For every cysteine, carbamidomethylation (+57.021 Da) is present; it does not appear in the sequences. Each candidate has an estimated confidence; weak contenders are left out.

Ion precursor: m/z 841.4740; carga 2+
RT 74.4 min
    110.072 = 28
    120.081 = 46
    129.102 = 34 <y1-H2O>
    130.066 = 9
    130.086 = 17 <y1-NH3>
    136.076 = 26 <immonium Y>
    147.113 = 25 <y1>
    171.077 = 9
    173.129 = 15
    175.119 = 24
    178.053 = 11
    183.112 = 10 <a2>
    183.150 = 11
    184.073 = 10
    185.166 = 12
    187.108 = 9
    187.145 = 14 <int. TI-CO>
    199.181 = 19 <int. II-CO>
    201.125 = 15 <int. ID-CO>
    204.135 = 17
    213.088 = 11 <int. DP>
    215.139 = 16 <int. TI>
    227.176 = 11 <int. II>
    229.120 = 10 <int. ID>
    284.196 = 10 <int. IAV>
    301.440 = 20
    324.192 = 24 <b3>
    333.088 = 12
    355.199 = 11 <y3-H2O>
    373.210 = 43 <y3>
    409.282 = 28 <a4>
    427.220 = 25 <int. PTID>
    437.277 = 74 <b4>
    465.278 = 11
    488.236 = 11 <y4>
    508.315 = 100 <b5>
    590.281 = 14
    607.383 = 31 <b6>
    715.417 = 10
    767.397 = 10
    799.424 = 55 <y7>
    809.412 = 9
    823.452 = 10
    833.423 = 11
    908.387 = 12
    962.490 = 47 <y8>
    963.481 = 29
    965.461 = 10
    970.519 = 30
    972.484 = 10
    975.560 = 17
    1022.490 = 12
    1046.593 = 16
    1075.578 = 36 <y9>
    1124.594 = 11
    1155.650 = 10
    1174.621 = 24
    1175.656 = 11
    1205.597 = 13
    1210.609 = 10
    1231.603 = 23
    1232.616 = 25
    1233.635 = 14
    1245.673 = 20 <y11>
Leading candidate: [-17.0265]-QVIIAVLYPTIDPEK (0.99)
Molecular formula: C80H128N16O23
Monoisotopic mass: 1680.9338 Da
Mass error: -0.2 ppm
Bond coverage: 9 of 14
Neutral mass: 1680.933 Da
Order taken from the database: Q1-I3, P9-I11, P13-E14

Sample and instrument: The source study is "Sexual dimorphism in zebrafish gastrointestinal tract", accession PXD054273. Sample source (organism): Danio rerio. The proteins had been digested by trypsin. The measurements used Q Exactive HF as the mass spectrometer and HCD for fragmentation.